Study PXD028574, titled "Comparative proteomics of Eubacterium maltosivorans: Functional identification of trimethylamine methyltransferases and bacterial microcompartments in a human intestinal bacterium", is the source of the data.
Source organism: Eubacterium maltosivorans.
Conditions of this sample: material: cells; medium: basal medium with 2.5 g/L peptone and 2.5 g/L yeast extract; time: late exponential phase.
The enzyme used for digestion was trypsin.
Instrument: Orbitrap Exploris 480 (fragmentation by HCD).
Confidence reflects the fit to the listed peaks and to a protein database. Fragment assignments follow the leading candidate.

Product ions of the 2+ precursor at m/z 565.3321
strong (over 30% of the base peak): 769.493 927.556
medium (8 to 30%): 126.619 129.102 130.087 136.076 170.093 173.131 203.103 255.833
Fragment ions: y7 at 769.49, y9 +GT at 927.56, b2 +TT at 203.10
Interpretation: TTGTPLTGIIR (prob. 60%); else something else (prob. 40%)
Measured neutral mass: 1128.650 Da